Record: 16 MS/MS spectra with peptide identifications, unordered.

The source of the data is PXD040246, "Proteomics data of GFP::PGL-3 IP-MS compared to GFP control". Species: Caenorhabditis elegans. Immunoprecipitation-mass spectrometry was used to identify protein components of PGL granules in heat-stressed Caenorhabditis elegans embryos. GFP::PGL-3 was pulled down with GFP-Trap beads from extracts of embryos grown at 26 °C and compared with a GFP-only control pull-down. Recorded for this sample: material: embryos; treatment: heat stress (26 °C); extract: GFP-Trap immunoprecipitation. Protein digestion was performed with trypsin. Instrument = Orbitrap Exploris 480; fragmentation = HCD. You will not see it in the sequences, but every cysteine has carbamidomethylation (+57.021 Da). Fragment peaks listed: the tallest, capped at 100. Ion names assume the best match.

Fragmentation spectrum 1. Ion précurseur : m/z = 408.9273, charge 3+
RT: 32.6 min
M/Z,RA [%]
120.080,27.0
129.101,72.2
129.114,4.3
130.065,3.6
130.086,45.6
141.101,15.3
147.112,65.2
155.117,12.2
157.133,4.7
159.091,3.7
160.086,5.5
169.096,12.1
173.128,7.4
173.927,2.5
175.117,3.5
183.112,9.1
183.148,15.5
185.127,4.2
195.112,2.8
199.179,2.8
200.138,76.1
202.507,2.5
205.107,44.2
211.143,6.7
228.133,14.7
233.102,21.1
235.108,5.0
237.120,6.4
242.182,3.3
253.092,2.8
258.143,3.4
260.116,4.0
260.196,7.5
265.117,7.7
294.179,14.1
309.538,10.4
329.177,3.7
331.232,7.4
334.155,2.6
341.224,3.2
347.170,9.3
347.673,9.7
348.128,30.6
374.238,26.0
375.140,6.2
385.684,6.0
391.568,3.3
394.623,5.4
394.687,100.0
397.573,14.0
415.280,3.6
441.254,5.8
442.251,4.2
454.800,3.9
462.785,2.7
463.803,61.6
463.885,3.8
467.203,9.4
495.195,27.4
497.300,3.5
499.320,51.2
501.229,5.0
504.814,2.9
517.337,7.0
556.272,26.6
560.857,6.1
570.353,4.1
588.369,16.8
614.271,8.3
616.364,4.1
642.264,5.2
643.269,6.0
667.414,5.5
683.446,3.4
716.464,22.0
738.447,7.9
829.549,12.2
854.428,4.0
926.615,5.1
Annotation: y1 = 147.112; y2 = 260.196; y3 = 331.232; y5 = 517.337; y6 = 588.369; y7 = 716.464; y8 = 829.549; y8²⁺ = 415.280; y9²⁺ = 463.803; y9³⁺ = 309.538; y10²⁺ = 499.320; b2 = 228.133; y1-H2O = 129.101; y1-NH3 = 130.086; y6-H2O = 570.353; y9-H2O²⁺ = 454.800; a2 = 200.138; ASV internal = 258.143
Matches:
#1 NIAPLKASVAIK | 99%
Modifications: none | Intensity explained: 44% | Residues whose order the peaks leave open: N1-I2, S8-V9

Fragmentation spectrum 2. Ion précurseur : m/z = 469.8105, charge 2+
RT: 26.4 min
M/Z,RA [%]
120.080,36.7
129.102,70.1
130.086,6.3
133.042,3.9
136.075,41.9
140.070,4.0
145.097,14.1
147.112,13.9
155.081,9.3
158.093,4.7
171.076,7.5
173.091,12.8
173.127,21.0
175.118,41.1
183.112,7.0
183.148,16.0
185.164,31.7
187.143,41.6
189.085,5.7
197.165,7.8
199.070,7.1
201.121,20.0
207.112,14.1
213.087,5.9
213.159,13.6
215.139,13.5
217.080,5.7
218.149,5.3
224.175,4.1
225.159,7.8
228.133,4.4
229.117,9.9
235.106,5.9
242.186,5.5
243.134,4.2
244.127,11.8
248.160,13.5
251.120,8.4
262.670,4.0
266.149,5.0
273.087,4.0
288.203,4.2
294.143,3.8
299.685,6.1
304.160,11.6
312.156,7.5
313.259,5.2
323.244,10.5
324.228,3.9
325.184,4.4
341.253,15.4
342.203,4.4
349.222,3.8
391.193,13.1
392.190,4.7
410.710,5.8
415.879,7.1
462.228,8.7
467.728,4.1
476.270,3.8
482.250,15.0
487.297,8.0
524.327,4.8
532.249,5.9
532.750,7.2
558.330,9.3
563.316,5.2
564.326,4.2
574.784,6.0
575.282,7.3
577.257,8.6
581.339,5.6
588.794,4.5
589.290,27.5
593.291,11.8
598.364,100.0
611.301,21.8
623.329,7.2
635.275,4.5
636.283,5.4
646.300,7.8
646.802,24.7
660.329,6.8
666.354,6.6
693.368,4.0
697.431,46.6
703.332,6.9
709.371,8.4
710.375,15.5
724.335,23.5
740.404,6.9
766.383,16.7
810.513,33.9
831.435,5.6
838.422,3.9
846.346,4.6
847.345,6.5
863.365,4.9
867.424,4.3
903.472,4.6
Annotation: y1 = 175.118; y5 = 598.364; y5²⁺ = 299.685; y6 = 697.431; y6²⁺ = 349.222; y7 = 810.513; b2 = 242.186; b3 = 341.253; y1-NH3 = 158.093; y5-NH3 = 581.339; b2-H2O = 224.175; b2-NH3 = 225.159; b3-H2O = 323.244; b3-NH3 = 324.228; a3 = 313.259; PNL internal = 325.184
Matches:
#1 KLVPNLVR | 90%
Modifications: none | Intensity explained: 25% | Residues whose order the peaks leave open: P4-V7

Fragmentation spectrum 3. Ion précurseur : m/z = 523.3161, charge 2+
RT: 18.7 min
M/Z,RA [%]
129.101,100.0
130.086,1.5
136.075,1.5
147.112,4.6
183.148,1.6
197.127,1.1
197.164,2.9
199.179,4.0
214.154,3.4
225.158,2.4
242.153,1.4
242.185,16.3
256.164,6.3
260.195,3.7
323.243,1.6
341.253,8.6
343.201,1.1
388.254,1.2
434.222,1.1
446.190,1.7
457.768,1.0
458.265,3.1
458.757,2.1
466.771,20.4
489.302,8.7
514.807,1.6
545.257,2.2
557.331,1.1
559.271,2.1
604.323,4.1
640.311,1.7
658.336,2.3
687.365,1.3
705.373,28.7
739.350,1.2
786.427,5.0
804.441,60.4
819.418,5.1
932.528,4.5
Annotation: y1 = 147.112; y2 = 260.195; y3 = 388.254; y4 = 489.302; y5 = 604.323; y6 = 705.373; y7 = 804.441; y8 = 932.528; y8²⁺ = 466.771; b2 = 242.185; b3 = 341.253; b5 = 557.331; b7 = 786.427; y1-H2O = 129.101; y1-NH3 = 130.086; y6-H2O = 687.365; y8-H2O²⁺ = 457.768; b2-NH3 = 225.158; b3-H2O = 323.243
Matches:
#1 LKVTDTQLK | 99%
Modifications: none | Intensity explained: 85% | Residues whose order the peaks leave open: none

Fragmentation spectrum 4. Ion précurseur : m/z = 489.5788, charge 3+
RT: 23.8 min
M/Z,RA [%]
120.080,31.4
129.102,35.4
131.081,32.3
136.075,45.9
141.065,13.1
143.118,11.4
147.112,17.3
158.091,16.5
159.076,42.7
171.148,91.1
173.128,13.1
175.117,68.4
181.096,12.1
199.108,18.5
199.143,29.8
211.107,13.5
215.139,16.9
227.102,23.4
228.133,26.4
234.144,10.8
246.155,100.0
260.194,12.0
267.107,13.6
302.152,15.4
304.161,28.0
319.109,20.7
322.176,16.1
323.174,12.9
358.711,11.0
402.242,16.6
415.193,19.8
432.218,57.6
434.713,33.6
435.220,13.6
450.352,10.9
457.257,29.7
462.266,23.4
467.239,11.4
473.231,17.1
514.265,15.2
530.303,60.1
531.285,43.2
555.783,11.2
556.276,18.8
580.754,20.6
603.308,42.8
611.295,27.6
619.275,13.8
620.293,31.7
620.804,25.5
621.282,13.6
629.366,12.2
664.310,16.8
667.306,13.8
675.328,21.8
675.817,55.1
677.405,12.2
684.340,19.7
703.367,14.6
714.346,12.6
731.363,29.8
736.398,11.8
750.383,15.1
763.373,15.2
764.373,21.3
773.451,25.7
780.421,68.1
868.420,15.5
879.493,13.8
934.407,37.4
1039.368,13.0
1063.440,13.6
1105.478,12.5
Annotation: y1 = 175.117; y2 = 246.155; y3²⁺ = 181.096; y5 = 603.308; y5²⁺ = 302.152; y6 = 731.363; y7 = 868.420; y7²⁺ = 434.713; y9²⁺ = 555.783; y10²⁺ = 620.293; y11²⁺ = 684.340; b2 = 228.133; b10²⁺ = 611.295; y1-NH3 = 158.091; y6-NH3 = 714.346; y11-H2O²⁺ = 675.328; y11-NH3²⁺ = 675.817; b2-NH3 = 211.107
Matches:
#1 VQELEHQLEDAR | 99%
Modifications: none | Intensity explained: 30% | Residues whose order the peaks leave open: L4-E5, L8-E9

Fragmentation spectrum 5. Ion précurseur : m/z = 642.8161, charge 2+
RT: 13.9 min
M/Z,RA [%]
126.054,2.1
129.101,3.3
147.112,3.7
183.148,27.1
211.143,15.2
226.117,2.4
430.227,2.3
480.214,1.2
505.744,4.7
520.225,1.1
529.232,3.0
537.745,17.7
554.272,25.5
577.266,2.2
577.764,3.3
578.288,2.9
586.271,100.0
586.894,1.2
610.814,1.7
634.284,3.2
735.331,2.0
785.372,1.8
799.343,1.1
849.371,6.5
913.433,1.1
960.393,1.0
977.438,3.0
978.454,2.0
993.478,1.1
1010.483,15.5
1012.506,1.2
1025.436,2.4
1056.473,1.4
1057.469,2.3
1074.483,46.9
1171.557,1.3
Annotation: y1 = 147.112; y4 = 430.227; y5 = 577.266; y6 = 634.284; y7 = 735.331; y8 = 849.371; y9 = 977.438; y10 = 1074.483; y10²⁺ = 537.745; y11²⁺ = 586.271; b2 = 211.143; y1-H2O = 129.101; y8-CH4SO = 785.372; y9-CH4SO = 913.433; y9-H2O²⁺ = 480.214; y10-CH4SO = 1010.483; y10-H2O = 1056.473; y10-CH4SO²⁺ = 505.744; y10-NH3²⁺ = 529.232; y11-CH4SO²⁺ = 554.272; y11-NH3²⁺ = 577.764; a2 = 183.148; precursor-CH4SO²⁺ = 610.814; PQ internal = 226.117
Matches:
#1 LPPQNTGM(ox)GPEK | 99%
Modifications: oxidation on M8 | Intensity explained: 94% | Residues whose order the peaks leave open: G9-E11

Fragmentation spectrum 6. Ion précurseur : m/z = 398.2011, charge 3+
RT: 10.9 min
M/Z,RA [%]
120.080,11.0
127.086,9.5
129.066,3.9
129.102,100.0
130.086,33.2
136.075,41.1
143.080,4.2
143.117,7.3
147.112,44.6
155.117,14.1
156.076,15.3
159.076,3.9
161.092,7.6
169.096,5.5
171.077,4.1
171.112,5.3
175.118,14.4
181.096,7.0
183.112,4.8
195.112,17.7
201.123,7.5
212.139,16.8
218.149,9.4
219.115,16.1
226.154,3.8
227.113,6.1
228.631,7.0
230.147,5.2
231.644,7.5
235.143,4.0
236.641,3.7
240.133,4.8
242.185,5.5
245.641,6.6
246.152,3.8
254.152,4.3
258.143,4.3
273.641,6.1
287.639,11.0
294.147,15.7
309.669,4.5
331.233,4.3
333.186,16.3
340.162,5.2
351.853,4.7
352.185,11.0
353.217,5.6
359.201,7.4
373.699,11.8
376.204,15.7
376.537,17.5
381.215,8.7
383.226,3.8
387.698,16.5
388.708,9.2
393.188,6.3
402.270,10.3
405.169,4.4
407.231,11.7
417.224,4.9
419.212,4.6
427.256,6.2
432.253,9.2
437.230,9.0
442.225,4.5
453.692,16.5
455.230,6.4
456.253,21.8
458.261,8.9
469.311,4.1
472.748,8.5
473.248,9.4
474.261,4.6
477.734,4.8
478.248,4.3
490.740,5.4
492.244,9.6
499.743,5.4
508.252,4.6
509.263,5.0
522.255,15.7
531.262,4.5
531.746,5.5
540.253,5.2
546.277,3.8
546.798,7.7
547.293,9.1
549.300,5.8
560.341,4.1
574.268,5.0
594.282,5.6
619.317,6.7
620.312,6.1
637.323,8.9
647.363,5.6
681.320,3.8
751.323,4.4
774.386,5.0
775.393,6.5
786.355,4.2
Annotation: y1 = 175.118; y3 = 359.201; y4 = 456.253; y4²⁺ = 228.631; y5 = 619.317; y8²⁺ = 477.734; b3 = 340.162; b4²⁺ = 219.115; b5 = 574.268; b5²⁺ = 287.639; a5 = 546.277; Imm-Y = 136.075
Matches:
#1 HTTPHYPPSR | 95%
Modifications: none | Intensity explained: 15% | Residues whose order the peaks leave open: H1-T2, P8-S9

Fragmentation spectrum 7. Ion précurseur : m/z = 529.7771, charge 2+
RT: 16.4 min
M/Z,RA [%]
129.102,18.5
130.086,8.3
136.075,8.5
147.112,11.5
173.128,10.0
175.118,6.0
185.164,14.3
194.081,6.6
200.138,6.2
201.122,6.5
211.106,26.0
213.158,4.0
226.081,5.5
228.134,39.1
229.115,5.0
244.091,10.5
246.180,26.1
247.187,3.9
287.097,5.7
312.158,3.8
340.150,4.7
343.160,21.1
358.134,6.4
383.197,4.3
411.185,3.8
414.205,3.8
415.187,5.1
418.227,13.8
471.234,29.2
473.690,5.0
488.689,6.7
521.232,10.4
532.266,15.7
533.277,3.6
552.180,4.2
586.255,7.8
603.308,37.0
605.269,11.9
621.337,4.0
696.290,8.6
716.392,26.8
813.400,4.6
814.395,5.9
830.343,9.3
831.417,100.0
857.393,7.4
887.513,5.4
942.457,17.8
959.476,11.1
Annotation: y1 = 147.112; y2 = 246.180; y4 = 418.227; y5 = 532.266; y6 = 603.308; y7 = 716.392; y8 = 831.417; y9 = 959.476; b2 = 228.134; b3 = 343.160; y1-H2O = 129.102; y1-NH3 = 130.086; y8-H2O = 813.400; y8-NH3 = 814.395; y9-NH3 = 942.457; y9-H2O²⁺ = 471.234; b2-NH3 = 211.106; a2 = 200.138; DI-CO internal = 201.122; DI internal = 229.115; QD internal = 244.091; NGD internal = 287.097; ANGD internal = 358.134
Matches:
#1 VQDIANGDVK | 99%
Modifications: none | Intensity explained: 73% | Residues whose order the peaks leave open: G7-D8

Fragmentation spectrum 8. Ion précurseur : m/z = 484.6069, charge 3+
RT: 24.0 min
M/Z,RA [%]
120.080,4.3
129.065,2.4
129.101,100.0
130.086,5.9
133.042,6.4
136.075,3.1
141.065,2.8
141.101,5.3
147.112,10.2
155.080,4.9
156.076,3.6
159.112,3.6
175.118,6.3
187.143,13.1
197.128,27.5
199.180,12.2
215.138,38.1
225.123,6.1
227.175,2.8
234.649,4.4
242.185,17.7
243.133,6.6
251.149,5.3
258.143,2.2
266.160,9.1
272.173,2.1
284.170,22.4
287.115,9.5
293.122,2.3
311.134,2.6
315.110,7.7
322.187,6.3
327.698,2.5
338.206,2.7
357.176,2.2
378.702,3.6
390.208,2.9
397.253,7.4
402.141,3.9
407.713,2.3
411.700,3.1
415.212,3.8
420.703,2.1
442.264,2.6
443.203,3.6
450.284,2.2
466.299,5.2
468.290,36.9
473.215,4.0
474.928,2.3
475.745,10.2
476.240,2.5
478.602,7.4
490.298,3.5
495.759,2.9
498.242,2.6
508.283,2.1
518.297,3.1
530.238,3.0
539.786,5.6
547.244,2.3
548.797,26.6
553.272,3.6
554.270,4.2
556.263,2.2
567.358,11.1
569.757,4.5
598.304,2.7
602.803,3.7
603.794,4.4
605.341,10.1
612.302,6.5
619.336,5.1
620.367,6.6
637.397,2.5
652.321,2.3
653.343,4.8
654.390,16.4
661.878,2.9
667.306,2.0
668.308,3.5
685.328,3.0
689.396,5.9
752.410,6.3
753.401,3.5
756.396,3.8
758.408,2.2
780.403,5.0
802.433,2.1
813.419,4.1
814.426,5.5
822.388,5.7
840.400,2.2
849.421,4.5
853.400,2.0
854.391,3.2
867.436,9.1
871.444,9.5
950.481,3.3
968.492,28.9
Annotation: y1 = 147.112; y2 = 284.170; y3 = 397.253; y4 = 468.290; y4²⁺ = 234.649; y5 = 567.358; y6 = 654.390; y6²⁺ = 327.698; y7 = 814.426; y7²⁺ = 407.713; y8 = 871.444; y9 = 968.492; y10²⁺ = 548.797; y11²⁺ = 605.341; y12²⁺ = 661.878; b2 = 243.133; b12²⁺ = 653.343; y1-H2O = 129.101; y1-NH3 = 130.086; y2-H2O = 266.160; y9-H2O = 950.481; y9-H2O²⁺ = 475.745; y9-NH3²⁺ = 476.240; y10-H2O²⁺ = 539.786; b2-H2O = 225.123; b3-H2O = 338.206; b4-H2O = 466.299; b6-H2O = 620.367; b7-H2O = 780.403; b8-H2O = 867.436; a2 = 215.138; precursor-H2O³⁺ = 478.602; PG internal = 155.080; LL-CO internal = 199.180; LL internal = 227.175; LK internal = 242.185; LH internal = 251.149; SVA internal = 258.143; PGC internal = 315.110; ALH internal = 322.187; PGCS internal = 402.141; KPGC internal = 443.203; Imm-C(cam) = 133.042
Matches:
#1 ELLKPGCSVALHK | 99%
Modifications: only the fixed ones | Intensity explained: 68% | Residues whose order the peaks leave open: none

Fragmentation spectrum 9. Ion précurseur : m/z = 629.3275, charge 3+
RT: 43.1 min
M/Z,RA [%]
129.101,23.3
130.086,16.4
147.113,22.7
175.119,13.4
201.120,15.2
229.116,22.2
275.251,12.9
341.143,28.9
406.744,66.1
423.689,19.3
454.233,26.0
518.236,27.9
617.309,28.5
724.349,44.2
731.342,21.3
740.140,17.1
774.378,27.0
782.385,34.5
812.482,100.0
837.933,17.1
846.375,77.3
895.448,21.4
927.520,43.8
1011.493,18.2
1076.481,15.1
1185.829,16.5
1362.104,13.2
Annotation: y1 = 147.113; y7 = 812.482; y7²⁺ = 406.744; y8 = 927.520; b4 = 518.236; b5 = 617.309; b6 = 731.342; b7 = 846.375; b7²⁺ = 423.689; y1-H2O = 129.101; y1-NH3 = 130.086; DL-CO internal = 201.120; DL internal = 229.116; DPQ internal = 341.143
Matches:
#1 M(ox)RVDVNDLDPQDIIVK | 90%
Modifications: oxidation on M1 | Intensity explained: 65% | Residues whose order the peaks leave open: M1-D4, P10-V15

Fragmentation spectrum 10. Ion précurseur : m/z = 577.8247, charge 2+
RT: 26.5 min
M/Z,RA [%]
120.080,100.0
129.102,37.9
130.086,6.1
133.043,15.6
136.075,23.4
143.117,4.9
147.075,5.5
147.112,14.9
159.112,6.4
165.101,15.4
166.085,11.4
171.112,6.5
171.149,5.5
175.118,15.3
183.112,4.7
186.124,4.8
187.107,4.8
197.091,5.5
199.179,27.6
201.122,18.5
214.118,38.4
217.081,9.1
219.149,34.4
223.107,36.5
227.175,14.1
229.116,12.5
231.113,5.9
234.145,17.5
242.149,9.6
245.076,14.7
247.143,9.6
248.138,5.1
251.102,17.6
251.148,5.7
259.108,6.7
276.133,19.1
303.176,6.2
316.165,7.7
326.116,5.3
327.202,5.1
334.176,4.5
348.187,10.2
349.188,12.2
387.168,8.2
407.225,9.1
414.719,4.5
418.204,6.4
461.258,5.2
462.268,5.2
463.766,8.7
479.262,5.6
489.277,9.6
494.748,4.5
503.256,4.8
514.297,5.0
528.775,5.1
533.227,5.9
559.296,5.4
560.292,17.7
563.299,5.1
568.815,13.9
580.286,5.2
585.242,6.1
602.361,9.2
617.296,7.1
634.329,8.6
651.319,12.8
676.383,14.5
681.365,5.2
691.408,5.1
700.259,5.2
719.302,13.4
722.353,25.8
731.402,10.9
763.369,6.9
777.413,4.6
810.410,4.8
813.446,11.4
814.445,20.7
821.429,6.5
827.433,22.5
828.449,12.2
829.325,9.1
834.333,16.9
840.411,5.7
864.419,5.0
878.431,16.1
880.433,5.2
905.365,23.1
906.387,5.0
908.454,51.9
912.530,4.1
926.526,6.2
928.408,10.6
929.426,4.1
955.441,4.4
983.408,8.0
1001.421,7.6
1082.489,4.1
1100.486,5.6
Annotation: y1 = 147.112; y2 = 234.145; y6 = 676.383; y7 = 813.446; y7²⁺ = 407.225; y8 = 926.526; y8²⁺ = 463.766; b2 = 229.116; b4 = 479.262; b6 = 691.408; b8²⁺ = 461.258; y1-H2O = 129.102; y1-NH3 = 130.086; y5-NH3 = 560.292; a2 = 201.122; precursor-H2O²⁺ = 568.815
Matches:
#1 EVLHVLTESK | 90%
Modifications: none | Intensity explained: 17% | Residues whose order the peaks leave open: E1-V2, V5-L6, T7-E8

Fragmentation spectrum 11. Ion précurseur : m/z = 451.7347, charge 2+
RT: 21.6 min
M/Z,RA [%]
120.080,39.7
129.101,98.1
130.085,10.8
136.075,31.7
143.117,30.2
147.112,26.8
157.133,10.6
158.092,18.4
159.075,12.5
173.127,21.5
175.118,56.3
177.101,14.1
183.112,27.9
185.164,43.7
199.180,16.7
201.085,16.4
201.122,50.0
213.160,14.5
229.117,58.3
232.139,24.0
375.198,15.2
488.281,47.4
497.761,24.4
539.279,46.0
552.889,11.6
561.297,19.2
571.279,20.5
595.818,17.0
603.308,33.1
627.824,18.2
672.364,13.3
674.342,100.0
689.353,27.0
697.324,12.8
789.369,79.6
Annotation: y1 = 175.118; y3 = 375.198; y4 = 488.281; y5 = 603.308; y6 = 674.342; y7 = 789.369; b2 = 229.117; y1-NH3 = 158.092; a2 = 201.122; AE internal = 201.085
Matches:
#1 LDADIAER | 99%
Modifications: none | Intensity explained: 43% | Residues whose order the peaks leave open: A6-E7

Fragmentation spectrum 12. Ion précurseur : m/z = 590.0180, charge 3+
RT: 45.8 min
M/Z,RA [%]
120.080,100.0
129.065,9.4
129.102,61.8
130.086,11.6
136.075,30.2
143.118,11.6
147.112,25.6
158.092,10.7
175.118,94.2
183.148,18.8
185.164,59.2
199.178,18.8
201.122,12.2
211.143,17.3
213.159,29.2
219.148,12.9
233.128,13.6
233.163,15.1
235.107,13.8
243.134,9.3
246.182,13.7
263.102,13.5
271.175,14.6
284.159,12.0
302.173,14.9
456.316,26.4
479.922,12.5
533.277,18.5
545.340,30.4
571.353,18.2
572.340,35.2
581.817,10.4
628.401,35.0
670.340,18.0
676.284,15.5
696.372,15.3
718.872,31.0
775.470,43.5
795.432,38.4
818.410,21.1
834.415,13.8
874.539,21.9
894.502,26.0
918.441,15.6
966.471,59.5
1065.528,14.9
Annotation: y1 = 147.112; y2 = 246.182; y4 = 456.316; y6 = 628.401; y7 = 775.470; y8 = 874.539; b8 = 696.372; b9 = 795.432; b10 = 894.502; y1-H2O = 129.102; y1-NH3 = 130.086; a2 = 143.118; Imm-F = 120.080
Matches:
#1 GLKPEGGGVVVFTAPIVK | 90%
Modifications: none | Intensity explained: 37% | Residues whose order the peaks leave open: G1-G8, T13-A14, P15-I16

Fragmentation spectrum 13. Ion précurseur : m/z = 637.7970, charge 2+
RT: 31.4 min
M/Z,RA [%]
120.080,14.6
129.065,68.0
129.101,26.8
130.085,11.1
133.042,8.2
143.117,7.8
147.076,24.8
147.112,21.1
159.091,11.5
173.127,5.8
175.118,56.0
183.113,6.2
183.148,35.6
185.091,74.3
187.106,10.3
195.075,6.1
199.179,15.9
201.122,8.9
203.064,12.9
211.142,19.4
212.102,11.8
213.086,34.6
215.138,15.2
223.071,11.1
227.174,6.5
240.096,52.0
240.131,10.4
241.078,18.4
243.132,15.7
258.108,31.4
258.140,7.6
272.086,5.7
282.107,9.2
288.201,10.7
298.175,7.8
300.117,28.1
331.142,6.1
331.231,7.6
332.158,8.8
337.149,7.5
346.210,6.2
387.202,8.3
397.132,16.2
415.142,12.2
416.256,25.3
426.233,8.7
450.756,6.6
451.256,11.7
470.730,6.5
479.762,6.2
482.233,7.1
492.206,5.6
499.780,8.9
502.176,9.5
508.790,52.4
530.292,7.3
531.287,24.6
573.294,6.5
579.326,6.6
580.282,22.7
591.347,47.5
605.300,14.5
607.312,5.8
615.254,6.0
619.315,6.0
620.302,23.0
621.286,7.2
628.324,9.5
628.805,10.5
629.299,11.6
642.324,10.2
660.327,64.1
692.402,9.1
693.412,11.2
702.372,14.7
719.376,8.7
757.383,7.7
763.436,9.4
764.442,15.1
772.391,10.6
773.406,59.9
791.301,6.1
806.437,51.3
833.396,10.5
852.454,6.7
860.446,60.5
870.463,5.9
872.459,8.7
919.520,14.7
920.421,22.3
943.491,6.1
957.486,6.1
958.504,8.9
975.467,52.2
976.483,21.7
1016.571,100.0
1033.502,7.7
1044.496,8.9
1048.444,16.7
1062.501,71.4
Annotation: y1 = 175.118; y2 = 288.201; y3 = 416.256; y4 = 531.287; y5 = 660.327; y6 = 773.406; y7 = 860.446; y8 = 975.467; y9 = 1062.501; y10²⁺ = 580.282; b2 = 213.086; b3 = 300.117; b4 = 415.142; b5 = 502.176; b6 = 615.254; y5-H2O = 642.324; y9-H2O = 1044.496; b2-H2O = 195.075; b3-H2O = 282.107; b4-H2O = 397.132; a2 = 185.091
Matches:
#1 DPSDSLEDQLR | 99%
Modifications: none | Intensity explained: 36% | Residues whose order the peaks leave open: none

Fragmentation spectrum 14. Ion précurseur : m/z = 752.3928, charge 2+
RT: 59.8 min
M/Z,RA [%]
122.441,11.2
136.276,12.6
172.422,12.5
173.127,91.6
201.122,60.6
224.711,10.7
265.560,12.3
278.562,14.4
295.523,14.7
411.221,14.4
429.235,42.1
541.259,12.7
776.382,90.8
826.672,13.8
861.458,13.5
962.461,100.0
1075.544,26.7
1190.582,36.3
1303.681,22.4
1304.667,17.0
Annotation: y7 = 776.382; y8 = 962.461; y9 = 1075.544; y10 = 1190.582; y11 = 1303.681; b2 = 201.122; b4 = 429.235; b4-H2O = 411.221; a2 = 173.127
Matches:
#1 SILDLWSLNDTAR | 90%
Modifications: none | Intensity explained: 77% | Residues whose order the peaks leave open: S1-I2, S7-R13

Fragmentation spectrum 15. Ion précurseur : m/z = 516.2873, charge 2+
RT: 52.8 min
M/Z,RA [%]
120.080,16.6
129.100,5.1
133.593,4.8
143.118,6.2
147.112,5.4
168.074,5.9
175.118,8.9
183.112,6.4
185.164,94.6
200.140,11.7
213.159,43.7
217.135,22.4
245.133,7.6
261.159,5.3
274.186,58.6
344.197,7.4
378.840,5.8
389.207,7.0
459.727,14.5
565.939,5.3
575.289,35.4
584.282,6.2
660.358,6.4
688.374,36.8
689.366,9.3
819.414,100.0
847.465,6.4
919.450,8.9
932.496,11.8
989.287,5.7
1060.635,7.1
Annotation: y1 = 175.118; y2 = 274.186; y4 = 575.289; y5 = 688.374; y6 = 819.414; y7 = 932.496; b2 = 213.159; b3 = 344.197; a2 = 185.164
Matches:
#1 VIMIWDVR | 99%
Modifications: none | Intensity explained: 69% | Residues whose order the peaks leave open: W5-D6

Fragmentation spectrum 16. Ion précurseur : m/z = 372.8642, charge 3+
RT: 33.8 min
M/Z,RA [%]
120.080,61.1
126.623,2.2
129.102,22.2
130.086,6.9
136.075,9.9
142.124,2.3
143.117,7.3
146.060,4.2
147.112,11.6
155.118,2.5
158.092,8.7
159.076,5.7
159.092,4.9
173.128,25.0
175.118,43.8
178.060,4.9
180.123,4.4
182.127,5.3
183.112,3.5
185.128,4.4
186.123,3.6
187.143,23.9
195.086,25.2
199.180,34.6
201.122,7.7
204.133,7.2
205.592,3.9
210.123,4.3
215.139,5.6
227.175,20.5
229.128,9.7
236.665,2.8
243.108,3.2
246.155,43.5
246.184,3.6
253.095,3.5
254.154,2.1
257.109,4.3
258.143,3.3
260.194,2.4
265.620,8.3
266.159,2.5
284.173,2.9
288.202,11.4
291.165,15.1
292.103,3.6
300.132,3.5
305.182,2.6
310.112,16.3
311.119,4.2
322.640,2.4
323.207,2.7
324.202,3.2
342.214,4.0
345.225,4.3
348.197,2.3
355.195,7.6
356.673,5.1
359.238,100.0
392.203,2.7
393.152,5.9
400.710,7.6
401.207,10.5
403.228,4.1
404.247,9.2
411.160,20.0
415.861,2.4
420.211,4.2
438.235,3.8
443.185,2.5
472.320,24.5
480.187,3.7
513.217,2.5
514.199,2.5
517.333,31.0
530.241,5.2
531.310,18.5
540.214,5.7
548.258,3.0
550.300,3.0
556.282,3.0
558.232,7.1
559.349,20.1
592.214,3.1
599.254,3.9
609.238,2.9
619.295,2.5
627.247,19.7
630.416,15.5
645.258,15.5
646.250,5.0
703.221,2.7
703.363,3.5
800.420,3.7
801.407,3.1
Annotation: y1 = 175.118; y2 = 246.155; y3 = 359.238; y3²⁺ = 180.123; y4 = 472.320; y4²⁺ = 236.665; y5 = 559.349; b2 = 195.086; b3 = 310.112; b4 = 411.160; b5 = 558.232; b6 = 645.258; y1-NH3 = 158.092; y2-NH3 = 229.128; y3-NH3 = 342.214; b3-H2O = 292.103; b4-H2O = 393.152; b5-H2O = 540.214; b6-H2O = 627.247; SI-CO internal = 173.128; SI-H2O internal = 183.112; LA internal = 185.128; IL-CO internal = 199.180; SI internal = 201.122; IL internal = 227.175; Imm-F = 120.080
Matches:
#1 GHDTFSILAR | 99%
Modifications: none | Intensity explained: 57% | Residues whose order the peaks leave open: G1-H2